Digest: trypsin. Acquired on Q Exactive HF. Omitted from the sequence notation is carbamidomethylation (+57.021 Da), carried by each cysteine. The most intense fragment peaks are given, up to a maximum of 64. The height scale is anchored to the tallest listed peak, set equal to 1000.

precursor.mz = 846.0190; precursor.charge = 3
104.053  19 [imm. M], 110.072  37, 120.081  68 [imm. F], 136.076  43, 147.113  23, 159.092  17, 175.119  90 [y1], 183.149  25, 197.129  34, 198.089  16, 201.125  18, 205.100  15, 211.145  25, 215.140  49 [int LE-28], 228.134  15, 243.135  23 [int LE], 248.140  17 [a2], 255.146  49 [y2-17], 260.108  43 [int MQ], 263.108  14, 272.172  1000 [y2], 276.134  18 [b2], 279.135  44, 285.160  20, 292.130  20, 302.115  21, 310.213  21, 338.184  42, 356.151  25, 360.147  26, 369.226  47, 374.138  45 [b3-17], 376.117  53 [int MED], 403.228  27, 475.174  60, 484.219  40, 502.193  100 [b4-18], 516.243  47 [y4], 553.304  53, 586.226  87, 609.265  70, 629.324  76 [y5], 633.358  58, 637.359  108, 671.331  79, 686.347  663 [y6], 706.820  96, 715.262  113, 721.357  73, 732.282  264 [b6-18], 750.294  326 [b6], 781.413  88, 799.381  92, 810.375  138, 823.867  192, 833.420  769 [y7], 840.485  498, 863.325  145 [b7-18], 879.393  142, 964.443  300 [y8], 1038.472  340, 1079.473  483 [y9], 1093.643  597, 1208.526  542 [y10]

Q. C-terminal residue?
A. Arginine, R.

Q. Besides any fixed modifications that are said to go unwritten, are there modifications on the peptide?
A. No, none.

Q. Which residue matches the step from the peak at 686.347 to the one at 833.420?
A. The gap is 147.073, which matches phenylalanine (F), residue mass 147.068.

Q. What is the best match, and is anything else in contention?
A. QFDETEMQSTMEDMFGLEDPR
Match confidence: 0.99

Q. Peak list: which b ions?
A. b2 and b6.

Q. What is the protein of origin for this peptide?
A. Formate/nitrite transporter protein (BN1205_038715, A0A0F7UUK6, Toxoplasma gondii), residues 358 to 378.

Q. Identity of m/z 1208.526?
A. The ion y10 accounts for m/z 1208.526: the last 10 residues (EDMFGLEDPR), charge 1+.

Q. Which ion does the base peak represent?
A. m/z 272.172 is identified as y2, representing the last 2 residues (PR), charge 1+.